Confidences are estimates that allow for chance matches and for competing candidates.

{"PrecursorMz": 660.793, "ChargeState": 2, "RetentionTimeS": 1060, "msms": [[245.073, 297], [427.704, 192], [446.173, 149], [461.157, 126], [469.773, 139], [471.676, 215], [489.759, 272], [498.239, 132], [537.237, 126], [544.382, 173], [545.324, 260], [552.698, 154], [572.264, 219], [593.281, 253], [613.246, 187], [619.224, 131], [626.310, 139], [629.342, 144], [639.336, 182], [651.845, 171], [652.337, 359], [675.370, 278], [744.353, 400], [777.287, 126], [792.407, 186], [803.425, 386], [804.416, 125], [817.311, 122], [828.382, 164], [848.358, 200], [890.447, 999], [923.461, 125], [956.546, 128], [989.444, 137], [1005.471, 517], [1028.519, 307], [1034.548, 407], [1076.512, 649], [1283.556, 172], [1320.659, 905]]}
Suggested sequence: DEADSEEGLDLK
Estimated probability: 0.90
Mods: none | Theoretical neutral mass: 1319.5729 Da | Bond coverage: 5 of 11 | Measured neutral mass: 1319.571 Da | Termini: one end was not made by the enzyme
Annotated peaks: 890.45 = y8, 1076.51 = y10, 1005.47 = y9, 803.43 = y7, 245.07 = b2, 545.32 = y5

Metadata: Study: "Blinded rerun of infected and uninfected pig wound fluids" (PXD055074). Organism(s): Sus scrofa domesticus. Experimental condition: material: wound fluid from dressing; time: 24 hours post infection (day 1); extract: endogenous peptides (30 kDa filtrate). The digesting enzyme was trypsin. Spectra from timsTOF HT.